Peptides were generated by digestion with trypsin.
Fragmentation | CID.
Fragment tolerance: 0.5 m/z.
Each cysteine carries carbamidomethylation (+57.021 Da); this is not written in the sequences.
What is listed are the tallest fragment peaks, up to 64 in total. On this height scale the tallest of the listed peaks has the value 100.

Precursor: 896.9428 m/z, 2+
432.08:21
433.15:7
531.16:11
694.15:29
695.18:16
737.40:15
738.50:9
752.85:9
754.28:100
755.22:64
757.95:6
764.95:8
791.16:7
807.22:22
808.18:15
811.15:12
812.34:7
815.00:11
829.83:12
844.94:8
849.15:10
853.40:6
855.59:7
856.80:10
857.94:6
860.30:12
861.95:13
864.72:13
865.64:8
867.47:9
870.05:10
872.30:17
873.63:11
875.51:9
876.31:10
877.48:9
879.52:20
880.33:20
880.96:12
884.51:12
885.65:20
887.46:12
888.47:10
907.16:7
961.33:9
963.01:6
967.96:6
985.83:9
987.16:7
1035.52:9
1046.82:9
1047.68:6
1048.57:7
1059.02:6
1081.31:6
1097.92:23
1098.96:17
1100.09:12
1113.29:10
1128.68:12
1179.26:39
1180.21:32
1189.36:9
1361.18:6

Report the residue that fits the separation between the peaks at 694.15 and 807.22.
That is a gap of 113.07, so it matches leucine or isoleucine (L/I) (residue mass 113.08).

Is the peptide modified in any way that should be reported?
Negative.

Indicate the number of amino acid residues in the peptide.
It contains 16 residues.

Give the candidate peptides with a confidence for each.
1) DGLPEDMEVIYVGSLR (prob. 0.99)

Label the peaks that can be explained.
754.28: y13²⁺
694.15: y6
807.22: y7
432.08: y4
695.18: y6+i
531.16: y5
1035.52: y9
433.15: y4+i
757.95: b7
1081.31: b10-H2O

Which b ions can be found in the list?
b7.

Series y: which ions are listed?
y4, y5, y6, y7, y9 and y13.